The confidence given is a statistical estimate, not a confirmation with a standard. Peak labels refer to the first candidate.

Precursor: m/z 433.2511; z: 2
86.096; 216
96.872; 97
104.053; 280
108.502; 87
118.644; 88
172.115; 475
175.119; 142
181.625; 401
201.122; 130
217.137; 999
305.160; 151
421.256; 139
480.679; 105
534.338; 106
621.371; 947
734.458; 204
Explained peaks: y1 = 175.119, y3 = 421.256, y4 = 534.338, y5 = 621.371, y6 = 734.458, y2-NH3 = 305.160, a2 = 217.137, internal-IS = 201.122, immonium L/I = 86.096, immonium M = 104.053
Rank 1: MISIVFR
Confidence: 0.99
Other contenders: -
Modified residues: none | Calculated monoisotopic mass: 864.4891 Da | Explained intensity: 73% | Bond coverage: 5 of 6 | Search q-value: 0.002 | Measured neutral mass: 864.488 Da

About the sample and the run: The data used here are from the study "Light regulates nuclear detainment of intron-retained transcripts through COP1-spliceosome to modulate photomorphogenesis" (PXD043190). The sample derives from Arabidopsis thaliana. Conditions of this sample: genotype: DCS2 overexpression (YFP tag); treatment: immunoprecipitation bait DCS2 (YFP tag). Protease for the digest: trypsin. For these measurements the instrument was Orbitrap Fusion and fragmentation was done by HCD.